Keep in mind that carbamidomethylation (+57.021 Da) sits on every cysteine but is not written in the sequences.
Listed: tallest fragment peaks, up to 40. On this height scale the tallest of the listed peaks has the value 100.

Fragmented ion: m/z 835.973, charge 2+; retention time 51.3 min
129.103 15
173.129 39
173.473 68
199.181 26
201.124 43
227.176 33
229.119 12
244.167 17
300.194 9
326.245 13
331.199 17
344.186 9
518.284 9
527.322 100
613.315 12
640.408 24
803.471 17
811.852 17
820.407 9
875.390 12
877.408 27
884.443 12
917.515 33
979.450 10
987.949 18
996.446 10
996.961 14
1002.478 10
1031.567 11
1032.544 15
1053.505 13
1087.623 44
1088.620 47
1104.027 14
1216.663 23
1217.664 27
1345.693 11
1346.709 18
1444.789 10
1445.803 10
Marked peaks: 244.167 (y2 +PK); 331.199 (y3 +S); 527.322 (y5 +PV); 640.408 (y6 +L); 803.471 (y7 +Y); 917.515 (y8 +N); 1087.623 (y10 +GL); 1216.663 (y11 +E); 1444.789 (y13 +VE); 227.176 (b2 +LI); 326.245 (b3 +V); 129.103 (y1-H2O); 199.181 (a2); 201.124 (VE-CO internal); 229.119 (VE internal); 1088.620 (y10 isotope); 1217.664 (y11 isotope); 1445.803 (y13 isotope)
Candidate: LIVEEGLNYLPVSPK
Confidence in the match: 99%
Elemental formula: C78H127N17O23
Explained intensity: 58%
Bonds covered: 10 of 14
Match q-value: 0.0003
Protein match: uracil phosphoribosyltransferase (SJAG_04354, B6K6L9)
Position in protein: 50-64
Precursor neutral mass: 1669.931 Da
Residues whose order the peaks leave open: G6-L7, P11-V12, P14-K15

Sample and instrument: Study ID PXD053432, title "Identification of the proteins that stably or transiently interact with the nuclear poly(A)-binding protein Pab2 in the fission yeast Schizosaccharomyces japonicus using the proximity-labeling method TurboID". The sample was sourced from Schizosaccharomyces japonicus. Recorded for this sample: material: vegetative cells; genotype: Pab2-TurboID fusion; treatment: bait: Pab2-TurboID proximity labeling; extract: streptavidin enrichment of biotinylated proteins. Enzyme: trypsin. The instrument in this experiment was Orbitrap Fusion; ions were fragmented by HCD.